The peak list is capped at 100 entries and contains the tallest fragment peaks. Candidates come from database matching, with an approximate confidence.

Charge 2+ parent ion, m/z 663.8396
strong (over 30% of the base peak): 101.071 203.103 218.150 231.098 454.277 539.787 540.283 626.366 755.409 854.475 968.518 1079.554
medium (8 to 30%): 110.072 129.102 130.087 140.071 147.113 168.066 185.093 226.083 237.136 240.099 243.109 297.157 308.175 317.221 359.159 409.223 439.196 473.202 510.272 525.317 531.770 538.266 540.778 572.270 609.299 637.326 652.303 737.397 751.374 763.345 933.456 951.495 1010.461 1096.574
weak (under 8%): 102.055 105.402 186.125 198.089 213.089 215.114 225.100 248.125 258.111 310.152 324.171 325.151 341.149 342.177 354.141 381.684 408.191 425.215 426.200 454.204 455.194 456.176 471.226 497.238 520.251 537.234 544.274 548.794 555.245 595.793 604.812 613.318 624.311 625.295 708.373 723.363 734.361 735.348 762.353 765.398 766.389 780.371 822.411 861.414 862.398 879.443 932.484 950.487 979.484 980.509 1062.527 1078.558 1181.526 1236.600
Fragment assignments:
| m/z | ion |
|---|---|
| 147.113 | y1 |
| 218.150 | y2 |
| 317.221 | y3 |
| 454.277 | y4 |
| 525.317 | y5 |
| 626.366 | y6 |
| 755.409 | y7 |
| 854.475 | y8 |
| 968.518 | y9 |
| 1096.574 | y10 |
| 548.794 | y10++ |
| 613.318 | y11++ |
| 231.098 | b2 |
| 359.159 | b3 |
| 473.202 | b4 |
| 572.270 | b5 |
| 1010.461 | b9 |
| 129.102 | y1-H2O |
| 130.087 | y1-NH3 |
| 737.397 | y7-H2O |
| 951.495 | y9-NH3 |
| 1078.558 | y10-H2O |
| 1079.554 | y10-NH3 |
| 539.787 | y10-H2O++ |
| 540.283 | y10-NH3++ |
| 213.089 | b2-H2O |
| 341.149 | b3-H2O |
| 455.194 | b4-H2O |
| 456.176 | b4-NH3 |
| 555.245 | b5-NH3 |
| 203.103 | a2 |
| 544.274 | a5 |
| 215.114 | int QN-CO |
| 237.136 | int HV |
| 240.099 | int EQ-H2O |
| 243.109 | int QN |
| 258.111 | int EQ |
| 308.175 | int AHV |
| 310.152 | int TAH |
| 342.177 | int QNV |
| 409.223 | int TAHV |
| 439.196 | int ETAH |
| 101.071 | imm Q |
| 102.055 | imm E |
| 110.072 | imm H |
Potential peptides:
1) TEQNVETAHVAK - near certain
PTMs: none; Formula: C55H91N17O21; Mass error: +5.4 ppm; Explained intensity: 73%; Bond coverage: 11 of 11; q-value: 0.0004; Protein match: ATP synthase subunit H, mitochondrial (ATP14, Q12349); Position in protein: 86-97; Taxon: Saccharomyces cerevisiae; Order taken from the database: none

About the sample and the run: The sample material stems from Saccharomyces cerevisiae. Sample details: material: mitochondria; genotype: wild type; method: Orbitrap Exploris 480, DDA positive mode. Enzymatic digestion was performed using trypsin. Fragmentation mode: HCD.